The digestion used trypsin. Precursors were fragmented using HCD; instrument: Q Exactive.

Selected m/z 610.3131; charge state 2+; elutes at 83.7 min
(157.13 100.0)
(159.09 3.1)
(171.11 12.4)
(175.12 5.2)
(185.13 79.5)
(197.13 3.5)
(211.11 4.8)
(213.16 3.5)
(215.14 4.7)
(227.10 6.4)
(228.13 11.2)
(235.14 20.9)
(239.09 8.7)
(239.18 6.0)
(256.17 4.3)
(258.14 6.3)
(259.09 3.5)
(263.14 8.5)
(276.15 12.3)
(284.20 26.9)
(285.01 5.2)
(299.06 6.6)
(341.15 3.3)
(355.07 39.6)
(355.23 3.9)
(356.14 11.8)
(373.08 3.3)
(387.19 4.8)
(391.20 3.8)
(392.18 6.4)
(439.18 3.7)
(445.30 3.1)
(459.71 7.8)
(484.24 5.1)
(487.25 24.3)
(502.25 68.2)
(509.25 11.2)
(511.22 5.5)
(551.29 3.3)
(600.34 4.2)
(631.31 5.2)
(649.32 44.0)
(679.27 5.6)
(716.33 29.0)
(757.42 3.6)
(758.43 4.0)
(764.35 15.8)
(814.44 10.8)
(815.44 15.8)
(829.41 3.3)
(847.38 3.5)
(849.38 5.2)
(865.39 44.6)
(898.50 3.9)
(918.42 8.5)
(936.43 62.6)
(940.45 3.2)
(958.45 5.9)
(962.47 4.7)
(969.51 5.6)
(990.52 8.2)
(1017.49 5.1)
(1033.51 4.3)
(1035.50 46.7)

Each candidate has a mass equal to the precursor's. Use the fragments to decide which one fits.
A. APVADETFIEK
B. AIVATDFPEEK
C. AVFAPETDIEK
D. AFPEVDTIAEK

Answer: B (AIVATDFPEEK).

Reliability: confident, 99%
Fragment annotation: a(2) at 157.13, b(2) at 185.13, y(4) at 502.25, y(8) at 936.43, y(9) at 1035.50, y(7) at 865.39, y(5) at 649.32, b(3) at 284.20, y(6) at 764.35, internal VA at 171.11, y(2) at 276.15, internal PEE at 356.14, y(9)-H2O 2+ at 509.25, y(8)-H2O at 918.42, y(8)-H2O 2+ at 459.71, internal PE at 227.10, y(2)-H2O at 258.14, y(5)-H2O at 631.31, y(4)-H2O at 484.24, y(9)-H2O at 1017.49, y(3)-H2O at 387.19, b(4) at 355.23, internal IV at 213.16, y(7)-H2O at 847.38, internal EE at 259.09